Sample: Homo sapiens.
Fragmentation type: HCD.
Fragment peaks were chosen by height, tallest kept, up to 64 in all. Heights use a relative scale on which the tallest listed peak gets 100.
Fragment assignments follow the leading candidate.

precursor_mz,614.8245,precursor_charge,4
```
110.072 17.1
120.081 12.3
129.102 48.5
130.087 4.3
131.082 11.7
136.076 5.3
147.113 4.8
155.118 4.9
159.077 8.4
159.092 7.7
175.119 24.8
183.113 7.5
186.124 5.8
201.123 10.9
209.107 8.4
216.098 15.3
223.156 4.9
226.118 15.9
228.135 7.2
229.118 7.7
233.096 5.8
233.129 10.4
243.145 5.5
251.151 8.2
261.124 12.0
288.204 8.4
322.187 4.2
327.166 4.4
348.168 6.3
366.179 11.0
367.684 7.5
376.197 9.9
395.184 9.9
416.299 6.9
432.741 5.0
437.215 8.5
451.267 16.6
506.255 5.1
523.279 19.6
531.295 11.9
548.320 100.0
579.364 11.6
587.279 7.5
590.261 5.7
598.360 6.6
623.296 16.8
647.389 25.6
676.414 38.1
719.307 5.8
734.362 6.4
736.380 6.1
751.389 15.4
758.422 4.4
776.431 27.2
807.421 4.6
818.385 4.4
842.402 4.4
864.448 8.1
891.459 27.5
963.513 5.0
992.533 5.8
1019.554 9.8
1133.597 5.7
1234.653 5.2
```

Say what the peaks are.
175.12 [y1 +R] | 288.20 [y2 +L] | 451.27 [y3 +Y] | 548.32 [y4 +P] | 647.39 [y5 +V] | 776.43 [y6 +E] | 891.46 [y7 +D] | 1019.55 [y8 +K] | 1133.60 [y9 +N] | 1234.65 [y10 +T] | 523.28 [b4] | 751.39 [b6 +LD] | 376.20 [b6²⁺] | 432.74 [b7²⁺ +I] | 992.53 [b9 +AG] | 531.30 [y4-NH3] | 758.42 [y6-H2O] | 506.26 [b4-NH3] | 734.36 [b6-NH3] | 367.68 [b6-NH3²⁺] | 201.12 [int. LD-CO] | 216.10 [int. TN] | 223.16 [int. HL-CO] | 228.14 [int. AGV] | 229.12 [int. LD] | 233.10 [int. MT] | 233.13 [int. PY-CO] | 243.15 [int. NK] | 251.15 [int. HL] | 261.12 [int. PY] | 322.19 [int. AHL] | 366.18 [int. HLD] | 395.18 [int. WAH] | 437.22 [int. AHLD] | 110.07 [immonium H] | 136.08 [immonium Y] | 159.09 [immonium W]

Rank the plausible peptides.
  KWAHLDIAGVMTNKDEVPYLR	99%